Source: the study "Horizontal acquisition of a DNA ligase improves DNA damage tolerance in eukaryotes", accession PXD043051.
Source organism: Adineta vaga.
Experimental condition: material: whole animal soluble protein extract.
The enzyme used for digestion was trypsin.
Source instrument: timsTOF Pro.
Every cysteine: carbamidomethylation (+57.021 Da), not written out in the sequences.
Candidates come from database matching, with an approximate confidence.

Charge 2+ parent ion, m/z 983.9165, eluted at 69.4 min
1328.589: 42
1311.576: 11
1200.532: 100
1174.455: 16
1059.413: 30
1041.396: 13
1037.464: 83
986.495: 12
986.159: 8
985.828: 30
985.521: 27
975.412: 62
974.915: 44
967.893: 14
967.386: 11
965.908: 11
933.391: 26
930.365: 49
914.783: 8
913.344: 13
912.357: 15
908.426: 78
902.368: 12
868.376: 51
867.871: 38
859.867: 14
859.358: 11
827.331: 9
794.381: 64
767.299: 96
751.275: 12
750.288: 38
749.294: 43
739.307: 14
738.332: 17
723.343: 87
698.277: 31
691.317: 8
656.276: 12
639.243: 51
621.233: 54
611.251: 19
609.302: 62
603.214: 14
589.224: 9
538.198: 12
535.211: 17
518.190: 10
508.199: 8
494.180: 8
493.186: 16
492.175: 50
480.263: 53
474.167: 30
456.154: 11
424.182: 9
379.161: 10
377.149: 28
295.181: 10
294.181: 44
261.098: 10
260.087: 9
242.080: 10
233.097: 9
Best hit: TMGSDFQYENANEWFK (99%)
Mods: none; Chemical formula: C88H119N21O29S; Monoisotopic mass: 1965.8203 Da; Precursor mass error: -1.0 ppm; Intensity explained: 78%; Bond coverage: 13 of 15; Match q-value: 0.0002; Order taken from the database: G3-S4, F15-K16
Peaks accounted for:
1200.532 → y(9)
767.299 → b(7)
723.343 → y(5)
1037.464 → y(8)
908.426 → y(7)
794.381 → y(6)
609.302 → y(4)
975.412 → precursor-H2O++ iso1
621.233 → b(6)-H2O
480.263 → y(3)
639.243 → b(6)
868.376 → y(14)++ iso1
492.175 → b(5)
930.365 → b(8)
974.915 → precursor-H2O++
294.181 → y(2)
749.294 → b(7)-H2O
1328.589 → y(10)
867.871 → y(14)++
474.167 → b(5)-H2O
1059.413 → b(9)
377.149 → b(4)
933.391 → y(15)++
611.251 → a(6)
738.332 → y(11)++
535.211 → int(QYEN)
912.357 → b(8)-H2O
859.867 → y(14)-NH3++ iso1
739.307 → a(7)
1041.396 → b(9)-H2O
913.344 → b(8)-NH3
902.368 → a(8)
859.358 → y(14)-NH3++
233.097 → b(2)
260.087 → int(GSD)